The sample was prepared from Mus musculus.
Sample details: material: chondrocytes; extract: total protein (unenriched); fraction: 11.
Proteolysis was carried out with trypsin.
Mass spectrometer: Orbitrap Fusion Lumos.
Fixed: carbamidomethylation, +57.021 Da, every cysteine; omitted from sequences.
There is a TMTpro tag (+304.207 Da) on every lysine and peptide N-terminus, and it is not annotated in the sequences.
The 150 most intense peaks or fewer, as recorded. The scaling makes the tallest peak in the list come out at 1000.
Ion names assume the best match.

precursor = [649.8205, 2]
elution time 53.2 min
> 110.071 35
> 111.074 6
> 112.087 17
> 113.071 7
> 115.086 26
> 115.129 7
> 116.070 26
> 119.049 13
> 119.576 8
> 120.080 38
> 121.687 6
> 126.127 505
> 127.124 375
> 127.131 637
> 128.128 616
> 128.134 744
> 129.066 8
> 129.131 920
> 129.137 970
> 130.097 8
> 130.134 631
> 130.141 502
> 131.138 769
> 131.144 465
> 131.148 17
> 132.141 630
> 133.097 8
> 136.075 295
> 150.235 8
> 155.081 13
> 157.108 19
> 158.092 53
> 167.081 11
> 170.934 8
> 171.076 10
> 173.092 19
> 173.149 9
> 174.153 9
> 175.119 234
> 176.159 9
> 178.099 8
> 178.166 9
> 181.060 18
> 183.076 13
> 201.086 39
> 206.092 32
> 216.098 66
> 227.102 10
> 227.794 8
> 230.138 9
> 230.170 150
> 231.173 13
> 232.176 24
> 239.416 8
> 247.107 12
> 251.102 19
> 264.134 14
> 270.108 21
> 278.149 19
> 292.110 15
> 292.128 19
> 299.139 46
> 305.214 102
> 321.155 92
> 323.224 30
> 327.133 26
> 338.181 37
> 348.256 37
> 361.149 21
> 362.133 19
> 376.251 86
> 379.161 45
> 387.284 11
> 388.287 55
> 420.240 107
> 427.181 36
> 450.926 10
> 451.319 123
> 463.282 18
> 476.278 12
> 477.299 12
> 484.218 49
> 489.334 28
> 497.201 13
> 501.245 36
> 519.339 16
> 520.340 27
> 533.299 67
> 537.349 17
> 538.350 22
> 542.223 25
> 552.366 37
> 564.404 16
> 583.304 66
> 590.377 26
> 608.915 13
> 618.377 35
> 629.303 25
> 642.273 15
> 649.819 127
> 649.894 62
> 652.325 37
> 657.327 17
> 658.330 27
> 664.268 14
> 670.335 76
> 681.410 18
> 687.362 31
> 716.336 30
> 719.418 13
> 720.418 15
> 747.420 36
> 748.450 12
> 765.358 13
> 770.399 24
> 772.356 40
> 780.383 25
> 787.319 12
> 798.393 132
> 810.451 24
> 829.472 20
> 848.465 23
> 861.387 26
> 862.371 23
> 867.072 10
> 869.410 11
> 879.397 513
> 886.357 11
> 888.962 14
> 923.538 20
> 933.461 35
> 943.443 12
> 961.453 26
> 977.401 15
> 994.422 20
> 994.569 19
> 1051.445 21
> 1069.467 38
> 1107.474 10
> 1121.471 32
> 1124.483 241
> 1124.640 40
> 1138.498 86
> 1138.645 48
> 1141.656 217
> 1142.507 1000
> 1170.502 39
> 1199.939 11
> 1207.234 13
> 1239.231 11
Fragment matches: y_1 at 175.119; y_2 at 338.181; y_3 at 501.245; y_4 at 629.303; y_5 at 716.336; y_6 at 879.397; b_1 at 420.240; b_2 at 583.304; b_3 at 670.335; b_4 at 798.393; b_5 at 961.453; y_1-H2O at 157.108; y_1-NH3 at 158.092; y_2-NH3 at 321.155; y_3-NH3 at 484.218; y_6-H2O at 861.387; y_6-NH3 at 862.371; b_3-H2O at 652.325; b_4-H2O at 780.383; b_5-H2O at 943.443; a_4 at 770.399; a_5 at 933.461; p²⁺ at 649.819; int YSQ-H2O at 361.149; int YSQ at 379.161; int YSQY at 542.223; Imm-R-NH3 at 112.087; Imm-Y at 136.075; cleaved tag at 305.214; reporter at 126.127; reporter at 127.124; reporter at 127.131; reporter at 128.128; reporter at 128.134; reporter at 129.131; reporter at 129.137; reporter at 130.134; reporter at 130.141; reporter at 131.138; reporter at 131.144; reporter at 131.148; reporter at 132.141
Possible peptides:
1) DYSQYYR, firm
Chemical formula: C53[13C]7H84N12[15N]2O18 | Calculated mass: 1297.6264 Da | Precursor mass error: +0.1 ppm | Bonds covered: 6 of 6 | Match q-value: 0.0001 | Order not shown by the fragments: none